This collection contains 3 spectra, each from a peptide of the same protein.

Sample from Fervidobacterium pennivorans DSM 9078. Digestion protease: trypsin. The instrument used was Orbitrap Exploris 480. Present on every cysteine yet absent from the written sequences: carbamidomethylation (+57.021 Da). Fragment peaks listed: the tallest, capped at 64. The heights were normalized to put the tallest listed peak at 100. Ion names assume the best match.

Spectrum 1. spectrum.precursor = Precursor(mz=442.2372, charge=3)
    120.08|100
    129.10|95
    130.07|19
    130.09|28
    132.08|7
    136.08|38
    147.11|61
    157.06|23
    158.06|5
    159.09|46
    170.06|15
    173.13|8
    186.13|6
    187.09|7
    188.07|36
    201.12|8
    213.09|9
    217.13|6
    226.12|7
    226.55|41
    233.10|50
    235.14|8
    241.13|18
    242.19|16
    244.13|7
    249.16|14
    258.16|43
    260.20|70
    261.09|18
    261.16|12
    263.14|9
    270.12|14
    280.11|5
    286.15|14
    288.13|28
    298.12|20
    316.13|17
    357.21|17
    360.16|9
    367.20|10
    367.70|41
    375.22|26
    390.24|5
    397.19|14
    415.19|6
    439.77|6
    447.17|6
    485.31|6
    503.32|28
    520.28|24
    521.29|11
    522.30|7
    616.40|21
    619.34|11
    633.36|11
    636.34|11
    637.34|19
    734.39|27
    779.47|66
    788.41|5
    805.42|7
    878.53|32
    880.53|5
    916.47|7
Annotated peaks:
y1-H2O	129.10
y1-NH3	130.09
Imm-Y	136.08
y1	147.11
Imm-W	159.09
a2	233.10
y2-H2O	242.19
y2	260.20
b2	261.09
y3-H2O	357.21
y3	375.22
y6^2+	390.24
internal EWV-H2O	397.19
internal EWV	415.19
y7^2+	439.77
b3	447.17
y4-H2O	485.31
y4	503.32
internal YIKD	520.28
y5	616.40
y6	779.47
y7	878.53
Match: MEWVYIKDLK
Certainty: almost certain
Next best: n/a

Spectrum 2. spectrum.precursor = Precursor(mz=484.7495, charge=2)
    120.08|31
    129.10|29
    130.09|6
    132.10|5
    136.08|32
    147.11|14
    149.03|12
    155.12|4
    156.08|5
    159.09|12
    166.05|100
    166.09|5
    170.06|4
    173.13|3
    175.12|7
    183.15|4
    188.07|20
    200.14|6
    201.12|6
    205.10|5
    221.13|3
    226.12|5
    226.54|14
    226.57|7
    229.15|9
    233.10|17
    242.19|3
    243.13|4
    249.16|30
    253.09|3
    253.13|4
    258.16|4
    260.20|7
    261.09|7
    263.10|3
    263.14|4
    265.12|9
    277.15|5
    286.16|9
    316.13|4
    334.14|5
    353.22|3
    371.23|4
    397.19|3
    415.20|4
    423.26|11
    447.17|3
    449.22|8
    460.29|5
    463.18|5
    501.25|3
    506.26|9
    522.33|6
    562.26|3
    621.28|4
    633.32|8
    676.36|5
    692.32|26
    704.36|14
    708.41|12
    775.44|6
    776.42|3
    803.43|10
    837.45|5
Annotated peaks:
y1-H2O	129.10
y1-NH3	130.09
Imm-Y	136.08
y1	147.11
Imm-W	159.09
a2	233.10
y2-H2O	242.19
y2	260.20
b2	261.09
internal EWV-H2O	397.19
internal EWV	415.20
y3	423.26
b3	447.17
internal WVY	449.22
y4	522.33
y5	708.41
y6	837.45
Match: MEWVYIK
Certainty: almost certain
Next best: n/a

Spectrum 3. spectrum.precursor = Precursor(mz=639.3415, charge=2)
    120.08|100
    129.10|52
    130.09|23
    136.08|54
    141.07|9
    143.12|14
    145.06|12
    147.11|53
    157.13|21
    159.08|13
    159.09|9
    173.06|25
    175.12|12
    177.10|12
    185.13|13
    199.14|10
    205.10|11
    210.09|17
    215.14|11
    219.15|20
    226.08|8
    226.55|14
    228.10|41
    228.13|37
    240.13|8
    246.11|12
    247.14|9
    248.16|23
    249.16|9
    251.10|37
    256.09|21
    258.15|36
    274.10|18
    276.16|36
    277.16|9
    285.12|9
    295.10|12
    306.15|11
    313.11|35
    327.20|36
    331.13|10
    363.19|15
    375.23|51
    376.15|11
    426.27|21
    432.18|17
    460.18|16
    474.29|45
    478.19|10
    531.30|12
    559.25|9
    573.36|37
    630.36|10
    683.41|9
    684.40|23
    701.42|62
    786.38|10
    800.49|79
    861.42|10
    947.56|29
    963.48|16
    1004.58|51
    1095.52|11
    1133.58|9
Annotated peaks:
Imm-F	120.08
y1-H2O	129.10
y1-NH3	130.09
internal GT-H2O	141.07
a2	145.06
y1	147.11
internal GT	159.08
b2	173.06
internal GF-CO	177.10
internal VV	199.14
internal GF	205.10
internal FV-CO	219.15
internal VQ	228.13
a3	246.11
internal FV	247.14
b3-H2O	256.09
y2-H2O	258.15
b3	274.10
y2	276.16
internal TGF	306.15
b4-H2O	313.11
internal VQV	327.20
b4	331.13
y3	375.23
internal VQVV	426.27
b5-H2O	460.18
y4	474.29
b5	478.19
b6-H2O	559.25
y5	573.36
y6-H2O	683.41
y6-NH3	684.40
y6	701.42
b8-H2O	786.38
y7	800.49
y8	947.56
y9	1004.58
Match: DGTGFVQVVVEK
Certainty: almost certain
Next best: n/a

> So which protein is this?
Asparagine--tRNA ligase (asnS, H9UDQ9).

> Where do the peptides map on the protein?
MEWVYIK (2-8), MEWVYIKDLK (2-11), DGTGFVQVVVEK (40-51).

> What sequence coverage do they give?
Coverage 5% (22/433 residues).